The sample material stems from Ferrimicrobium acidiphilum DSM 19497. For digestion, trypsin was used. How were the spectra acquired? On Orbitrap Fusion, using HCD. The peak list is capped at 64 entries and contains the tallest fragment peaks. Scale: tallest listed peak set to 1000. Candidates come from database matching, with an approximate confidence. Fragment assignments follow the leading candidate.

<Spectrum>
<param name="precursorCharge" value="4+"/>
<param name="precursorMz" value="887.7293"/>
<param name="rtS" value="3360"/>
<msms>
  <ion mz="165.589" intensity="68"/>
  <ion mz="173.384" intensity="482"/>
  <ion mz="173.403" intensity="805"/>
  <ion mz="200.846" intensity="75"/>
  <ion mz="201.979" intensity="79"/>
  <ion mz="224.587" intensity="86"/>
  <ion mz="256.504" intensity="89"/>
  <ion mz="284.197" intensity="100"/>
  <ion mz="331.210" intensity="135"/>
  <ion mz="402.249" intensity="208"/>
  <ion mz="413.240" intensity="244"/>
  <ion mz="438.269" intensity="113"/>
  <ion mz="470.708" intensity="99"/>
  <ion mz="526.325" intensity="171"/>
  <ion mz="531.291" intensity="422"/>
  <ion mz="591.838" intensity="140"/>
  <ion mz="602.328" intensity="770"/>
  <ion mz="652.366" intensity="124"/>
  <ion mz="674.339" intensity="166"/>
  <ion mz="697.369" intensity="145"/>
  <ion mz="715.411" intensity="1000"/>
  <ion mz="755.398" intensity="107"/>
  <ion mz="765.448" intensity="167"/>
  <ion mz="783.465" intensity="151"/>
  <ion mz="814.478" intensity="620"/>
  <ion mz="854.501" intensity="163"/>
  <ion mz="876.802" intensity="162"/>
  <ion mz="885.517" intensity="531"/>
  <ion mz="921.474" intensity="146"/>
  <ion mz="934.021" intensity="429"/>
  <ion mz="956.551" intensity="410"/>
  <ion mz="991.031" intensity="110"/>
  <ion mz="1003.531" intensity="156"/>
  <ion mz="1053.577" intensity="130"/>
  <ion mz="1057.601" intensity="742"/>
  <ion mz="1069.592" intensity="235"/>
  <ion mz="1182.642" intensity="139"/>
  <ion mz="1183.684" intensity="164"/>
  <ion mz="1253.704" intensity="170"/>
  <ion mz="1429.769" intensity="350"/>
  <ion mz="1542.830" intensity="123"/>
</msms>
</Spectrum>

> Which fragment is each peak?
y3 331.210
y4 402.249
y5 531.291
y6 602.328
y7 715.411
y8 814.478
y9 885.517
y10 956.551
y11 1057.601
y15 1429.769
y19++ 934.021
b3 284.197
b4 413.240
b5 526.325
b8 783.465
b9 854.501
b11 1069.592
b13 1253.704
b7-H2O 652.366
b8-H2O 765.448
internal-PNLI 438.269

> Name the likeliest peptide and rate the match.
1. VALEIGSIASQLAEQGNPNLIGDSITAAVLAEAGVR (prob. 99%)

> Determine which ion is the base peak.
The peak at m/z 715.411 is y7: the last 7 residues (LAEAGVR), charge 1+.